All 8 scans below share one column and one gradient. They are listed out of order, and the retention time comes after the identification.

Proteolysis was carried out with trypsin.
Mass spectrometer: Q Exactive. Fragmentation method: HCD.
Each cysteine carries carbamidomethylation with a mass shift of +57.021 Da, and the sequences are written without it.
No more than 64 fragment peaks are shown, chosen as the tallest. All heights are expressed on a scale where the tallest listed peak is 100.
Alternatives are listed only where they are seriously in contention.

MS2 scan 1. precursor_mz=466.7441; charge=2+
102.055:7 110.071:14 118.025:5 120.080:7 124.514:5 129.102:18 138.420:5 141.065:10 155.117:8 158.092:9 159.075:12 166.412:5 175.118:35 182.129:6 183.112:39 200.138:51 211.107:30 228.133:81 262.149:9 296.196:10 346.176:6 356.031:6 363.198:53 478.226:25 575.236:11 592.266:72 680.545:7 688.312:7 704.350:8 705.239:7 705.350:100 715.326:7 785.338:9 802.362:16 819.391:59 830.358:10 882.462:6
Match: ININDTSR [very high, 99%]
Marked peaks:
158.092	y1-NH3
175.118	y1
200.138	a2
211.107	b2-NH3
228.133	b2
262.149	y2
363.198	y3
478.226	y4
575.236	y5-NH3
592.266	y5
705.350	y6
802.362	y7-NH3
819.391	y7
Recorded at 26.6 min

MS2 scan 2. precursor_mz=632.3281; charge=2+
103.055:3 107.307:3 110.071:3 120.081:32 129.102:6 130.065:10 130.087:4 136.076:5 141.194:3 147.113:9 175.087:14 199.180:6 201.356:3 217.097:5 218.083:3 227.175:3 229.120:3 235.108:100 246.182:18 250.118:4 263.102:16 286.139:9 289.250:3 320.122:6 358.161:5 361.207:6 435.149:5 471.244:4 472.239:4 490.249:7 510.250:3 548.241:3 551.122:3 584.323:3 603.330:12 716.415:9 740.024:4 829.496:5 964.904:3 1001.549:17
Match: DFGDLLLEDVK [very high, 99%]
Marked peaks:
120.081	imm. F
129.102	y1-H2O
130.087	y1-NH3
147.113	y1
199.180	internal LL-CO
227.175	internal LL
229.120	internal DL
235.108	a2
246.182	y2
263.102	b2
286.139	internal GDL
320.122	b3
358.161	internal LED
361.207	y3
435.149	b4
471.244	internal LLED
472.239	y4-H2O
490.249	y4
548.241	b5
603.330	y5
716.415	y6
829.496	y7
1001.549	y9
Recorded at 139.6 min

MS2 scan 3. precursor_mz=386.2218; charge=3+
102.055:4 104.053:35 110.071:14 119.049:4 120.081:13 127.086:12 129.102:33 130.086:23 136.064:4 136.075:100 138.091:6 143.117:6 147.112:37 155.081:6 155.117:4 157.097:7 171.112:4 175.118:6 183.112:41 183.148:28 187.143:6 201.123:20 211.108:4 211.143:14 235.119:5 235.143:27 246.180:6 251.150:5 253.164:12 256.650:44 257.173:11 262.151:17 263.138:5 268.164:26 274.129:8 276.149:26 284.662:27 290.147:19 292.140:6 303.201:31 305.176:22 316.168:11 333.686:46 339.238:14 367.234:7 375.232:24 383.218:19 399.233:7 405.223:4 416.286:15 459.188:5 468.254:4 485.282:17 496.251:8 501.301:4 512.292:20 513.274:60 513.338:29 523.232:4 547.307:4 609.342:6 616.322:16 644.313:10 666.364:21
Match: LRENMPIGVK [very high, 99%]
Marked peaks:
102.055	imm. E
104.053	imm. M
127.086	b2-NH3++
129.102	y1-H2O
130.086	y1-NH3
147.112	y1
246.180	y2
253.164	b2-NH3
257.173	y5++
268.164	internal PIG
303.201	y3
367.234	internal PIGV
399.233	b3
416.286	y4
485.282	a4
496.251	b4-NH3
513.274	b4
513.338	y5
616.322	a5
644.313	b5
Recorded at 43.7 min

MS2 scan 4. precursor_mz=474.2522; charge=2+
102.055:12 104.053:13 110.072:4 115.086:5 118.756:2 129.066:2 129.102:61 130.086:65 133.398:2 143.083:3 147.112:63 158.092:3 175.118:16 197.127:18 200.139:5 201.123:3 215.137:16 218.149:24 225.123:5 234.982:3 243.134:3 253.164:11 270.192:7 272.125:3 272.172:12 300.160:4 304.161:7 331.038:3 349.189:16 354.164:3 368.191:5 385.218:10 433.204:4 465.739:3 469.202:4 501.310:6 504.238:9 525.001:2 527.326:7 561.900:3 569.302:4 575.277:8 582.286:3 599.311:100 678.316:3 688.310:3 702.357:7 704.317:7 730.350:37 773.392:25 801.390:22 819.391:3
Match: IRDVDMAK [very high, 99%]
Marked peaks:
104.053	imm. M
129.102	y1-H2O
130.086	y1-NH3
147.112	y1
200.139	y2-H2O
201.123	y2-NH3
218.149	y2
253.164	b2-NH3
270.192	b2
300.160	b5++
349.189	y3
368.191	b3-NH3
385.218	b3
465.739	p-NH3++
582.286	b5-NH3
599.311	b5
678.316	y6
702.357	a6
730.350	b6
773.392	a7
801.390	b7
Looks chimeric with: ELEAAEER/2 at m/z 473.73, with y1 175.118, b2 243.134, y2 304.161, y3 433.204, y4 504.238, y5 575.277, y6 704.317
Recorded at 18.0 min

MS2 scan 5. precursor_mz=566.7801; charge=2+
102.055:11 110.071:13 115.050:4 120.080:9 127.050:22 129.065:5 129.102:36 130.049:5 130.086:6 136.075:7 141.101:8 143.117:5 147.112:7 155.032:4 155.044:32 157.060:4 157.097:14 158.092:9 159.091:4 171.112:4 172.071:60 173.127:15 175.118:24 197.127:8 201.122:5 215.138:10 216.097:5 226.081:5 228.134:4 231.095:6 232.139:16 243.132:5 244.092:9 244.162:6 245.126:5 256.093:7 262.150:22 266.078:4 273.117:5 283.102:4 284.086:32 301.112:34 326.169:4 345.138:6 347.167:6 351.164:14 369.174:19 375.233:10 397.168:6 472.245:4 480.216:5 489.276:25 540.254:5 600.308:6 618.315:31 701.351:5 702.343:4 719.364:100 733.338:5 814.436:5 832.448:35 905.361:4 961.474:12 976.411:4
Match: GNELTENISR [very high, 99%]
Marked peaks:
102.055	imm. E
155.044	b2-NH3
158.092	y1-NH3
172.071	b2
173.127	internal IS-CO
175.118	y1
197.127	internal LT-H2O
201.122	internal IS
215.138	internal LT
216.097	internal NE-CO
226.081	internal NE-H2O
228.134	internal NI
231.095	internal TE
243.132	internal EL
244.092	internal NE
245.126	y2-NH3
262.150	y2
273.117	a3
283.102	b3-H2O
284.086	b3-NH3
301.112	b3
345.138	internal TEN
375.233	y3
397.168	b4-NH3
472.245	y4-NH3
489.276	y4
600.308	y5-H2O
618.315	y5
701.351	y6-H2O
702.343	y6-NH3
719.364	y6
814.436	y7-H2O
832.448	y7
Recorded at 43.7 min

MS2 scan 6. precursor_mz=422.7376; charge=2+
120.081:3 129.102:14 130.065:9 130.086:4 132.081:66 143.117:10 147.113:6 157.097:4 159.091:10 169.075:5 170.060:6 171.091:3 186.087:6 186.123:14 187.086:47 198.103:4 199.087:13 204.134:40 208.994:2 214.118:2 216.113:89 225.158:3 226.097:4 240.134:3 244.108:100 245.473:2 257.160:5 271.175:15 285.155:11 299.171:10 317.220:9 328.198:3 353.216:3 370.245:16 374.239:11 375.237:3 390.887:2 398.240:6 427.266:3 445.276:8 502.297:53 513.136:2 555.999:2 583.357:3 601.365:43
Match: GWVGAGIGK [very high, 99%]
Marked peaks:
129.102	y1-H2O
130.086	y1-NH3
147.113	y1
157.097	internal VG
159.091	imm. W
186.087	internal GAG
186.123	y2-H2O
204.134	y2
216.113	a2
226.097	b2-H2O
244.108	b2
285.155	internal VGAG
299.171	internal GAGI
317.220	y3
374.239	y4
445.276	y5
502.297	y6
601.365	y7
Recorded at 54.5 min

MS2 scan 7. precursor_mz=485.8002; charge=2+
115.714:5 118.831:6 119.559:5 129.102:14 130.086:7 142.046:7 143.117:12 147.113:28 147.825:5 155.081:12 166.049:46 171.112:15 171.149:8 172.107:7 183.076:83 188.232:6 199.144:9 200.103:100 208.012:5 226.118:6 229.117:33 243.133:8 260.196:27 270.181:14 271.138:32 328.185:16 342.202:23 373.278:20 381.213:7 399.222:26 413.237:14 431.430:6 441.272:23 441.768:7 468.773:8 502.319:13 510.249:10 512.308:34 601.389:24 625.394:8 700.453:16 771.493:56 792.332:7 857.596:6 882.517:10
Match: AQAVVELIK [very high, 99%]
Marked peaks:
129.102	y1-H2O
130.086	y1-NH3
143.117	internal AV-CO
147.113	y1
171.112	internal AV
171.149	internal VV-CO
172.107	a2
183.076	b2-NH3
199.144	internal VV
200.103	b2
229.117	internal VE
243.133	internal EL
260.196	y2
270.181	internal AVV
271.138	b3
328.185	internal VVE
342.202	internal VEL
373.278	y3
399.222	internal AVVE
441.272	y8-H2O++
441.768	y8-NH3++
502.319	y4
601.389	y5
700.453	y6
771.493	y7
882.517	y8-NH3
Recorded at 66.6 min

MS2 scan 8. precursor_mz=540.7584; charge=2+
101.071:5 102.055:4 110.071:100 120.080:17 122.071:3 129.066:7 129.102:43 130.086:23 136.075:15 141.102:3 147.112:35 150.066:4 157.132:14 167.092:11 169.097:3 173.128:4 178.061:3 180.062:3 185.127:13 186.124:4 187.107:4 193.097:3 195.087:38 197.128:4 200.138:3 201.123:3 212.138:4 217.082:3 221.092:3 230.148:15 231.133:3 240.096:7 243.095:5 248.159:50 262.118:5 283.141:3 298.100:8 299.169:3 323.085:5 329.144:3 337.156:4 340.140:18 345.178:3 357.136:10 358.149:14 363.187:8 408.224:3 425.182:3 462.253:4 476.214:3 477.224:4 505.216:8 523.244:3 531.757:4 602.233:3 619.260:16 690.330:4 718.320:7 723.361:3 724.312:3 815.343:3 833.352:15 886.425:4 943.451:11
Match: HGYFNVDTK [very high, 99%]
Marked peaks:
110.071	imm. H
120.080	imm. F
129.102	y1-H2O
130.086	y1-NH3
136.075	imm. Y
147.112	y1
167.092	a2
193.097	internal GY-CO
195.087	b2
217.082	internal DT
221.092	internal GY
230.148	y2-H2O
231.133	y2-NH3
248.159	y2
262.118	internal FN
329.144	internal NVD
340.140	b3-H2O
345.178	y3-H2O
358.149	b3
363.187	y3
425.182	internal YFN
462.253	y4
476.214	internal FNVD
477.224	a4
505.216	b4
602.233	b5-NH3
619.260	b5
690.330	a6
718.320	b6
723.361	y6
815.343	b7-H2O
833.352	b7
886.425	y7
943.451	y8
Recorded at 40.1 min